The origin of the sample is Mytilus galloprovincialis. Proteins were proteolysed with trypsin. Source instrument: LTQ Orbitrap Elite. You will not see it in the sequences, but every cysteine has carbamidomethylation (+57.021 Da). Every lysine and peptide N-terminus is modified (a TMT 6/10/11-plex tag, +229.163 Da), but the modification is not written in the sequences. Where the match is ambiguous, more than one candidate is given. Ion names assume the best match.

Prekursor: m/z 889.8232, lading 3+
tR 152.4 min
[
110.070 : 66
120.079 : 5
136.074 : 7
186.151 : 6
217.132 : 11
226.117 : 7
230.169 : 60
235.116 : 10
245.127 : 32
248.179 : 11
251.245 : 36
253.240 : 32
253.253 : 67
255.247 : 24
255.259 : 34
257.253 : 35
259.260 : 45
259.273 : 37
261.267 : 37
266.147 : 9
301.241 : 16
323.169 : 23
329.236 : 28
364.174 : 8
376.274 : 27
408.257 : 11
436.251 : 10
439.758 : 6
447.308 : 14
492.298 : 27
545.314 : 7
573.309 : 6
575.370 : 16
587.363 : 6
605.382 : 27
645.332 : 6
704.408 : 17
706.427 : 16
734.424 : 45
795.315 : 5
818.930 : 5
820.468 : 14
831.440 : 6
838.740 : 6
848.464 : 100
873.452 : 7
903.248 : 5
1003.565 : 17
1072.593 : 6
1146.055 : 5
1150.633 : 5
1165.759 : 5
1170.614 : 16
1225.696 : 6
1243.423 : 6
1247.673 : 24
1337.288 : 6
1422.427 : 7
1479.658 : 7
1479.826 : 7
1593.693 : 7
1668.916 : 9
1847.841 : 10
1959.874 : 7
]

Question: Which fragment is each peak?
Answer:
ion	m/z
y1+	376.27
y2+	447.31
y3+	575.37
y4+	704.41
y6+	1003.57
y7+	1150.63
b1+	329.24
b2+	492.30
b3+	605.38
b4+	734.42
b5+	848.46
b9+	1170.61
y5-NH3+	873.45
y10-H2O+	1479.83
b3-H2O+	587.36
b5-NH3+	831.44
a1+	301.24
a4+	706.43
a5+	820.47
int(PAG)	226.12
int(PPA)	266.15
int(PPAG)	323.17
int(PPAGI)	436.25
int(PPAGIH)	573.31
imm(H)	110.07
imm(F)	120.08
imm(Y)	136.07
intact tag	230.17

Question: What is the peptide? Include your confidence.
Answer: VYLENPPAGIHPFIWEQAK
How sure: 0.99

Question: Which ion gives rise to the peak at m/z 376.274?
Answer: The ion observed at m/z 376.274 is y1+. It represents the last residue (K), charge 1+.

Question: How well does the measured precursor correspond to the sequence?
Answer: The theoretical m/z is 889.8282, which gives an error of -5.6 ppm.

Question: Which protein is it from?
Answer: Nuclear pore complex protein Nup54 (MGAL_10B042612, A0A8B6C2Y8), residues 326 to 344.

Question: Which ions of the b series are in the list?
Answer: b1, b2, b3, b4, b5 and b9.